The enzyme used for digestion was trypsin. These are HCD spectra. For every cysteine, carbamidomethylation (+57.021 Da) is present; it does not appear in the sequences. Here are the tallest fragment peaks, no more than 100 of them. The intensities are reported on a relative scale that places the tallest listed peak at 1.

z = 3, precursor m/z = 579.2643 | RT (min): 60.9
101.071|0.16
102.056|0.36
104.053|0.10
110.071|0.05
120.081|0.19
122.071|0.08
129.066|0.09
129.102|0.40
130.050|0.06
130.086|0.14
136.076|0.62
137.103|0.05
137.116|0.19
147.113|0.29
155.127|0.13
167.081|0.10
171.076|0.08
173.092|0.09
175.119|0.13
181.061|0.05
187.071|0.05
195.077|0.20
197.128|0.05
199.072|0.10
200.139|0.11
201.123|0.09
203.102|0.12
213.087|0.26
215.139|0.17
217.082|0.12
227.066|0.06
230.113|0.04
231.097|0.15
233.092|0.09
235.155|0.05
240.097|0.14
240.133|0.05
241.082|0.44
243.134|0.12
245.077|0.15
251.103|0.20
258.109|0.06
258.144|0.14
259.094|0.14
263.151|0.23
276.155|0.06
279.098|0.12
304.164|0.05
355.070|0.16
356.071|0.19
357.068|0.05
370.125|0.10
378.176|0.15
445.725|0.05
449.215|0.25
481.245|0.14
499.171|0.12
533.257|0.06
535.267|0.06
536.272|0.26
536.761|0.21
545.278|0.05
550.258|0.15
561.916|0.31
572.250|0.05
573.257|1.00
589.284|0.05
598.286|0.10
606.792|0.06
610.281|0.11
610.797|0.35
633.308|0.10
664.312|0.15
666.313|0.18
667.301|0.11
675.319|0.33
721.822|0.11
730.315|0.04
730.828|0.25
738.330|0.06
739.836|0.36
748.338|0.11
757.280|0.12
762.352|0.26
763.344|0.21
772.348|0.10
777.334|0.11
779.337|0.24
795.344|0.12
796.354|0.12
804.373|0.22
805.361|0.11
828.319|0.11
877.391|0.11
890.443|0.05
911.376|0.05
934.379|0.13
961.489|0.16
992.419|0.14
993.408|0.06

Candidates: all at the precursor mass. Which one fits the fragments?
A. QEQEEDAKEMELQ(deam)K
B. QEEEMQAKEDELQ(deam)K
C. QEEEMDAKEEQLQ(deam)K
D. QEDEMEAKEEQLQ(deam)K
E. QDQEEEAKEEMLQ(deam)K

Answer: B
Match counts for b and y ions: 7 for A, 16 for B, 10 for C, 7 for D and 5 for E.

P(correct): 99%
Peak assignments:
ion	m/z
a1	101.07
imm(E)	102.06
imm(M)	104.05
y1-H2O	129.10
y1-NH3	130.09
y1	147.11
a2	230.11
b2-H2O	240.10
b2-NH3	241.08
b2	258.11
y2-H2O	258.14
y2	276.16
b3-NH3	370.13
y7++	445.73
y8++	481.25
b4-NH3	499.17
y9-H2O++	536.27
y9-NH3++	536.76
y9++	545.28
p-H2O+++	573.26
y10++	610.80
y5	633.31
y11-H2O++	666.31
y11++	675.32
b12-H2O++	721.82
b12++	730.83
y12++	739.84
b6-H2O	757.28
y6	762.35
b13++	795.34
y13++	804.37
b7-H2O	828.32
y7	890.44
y8	961.49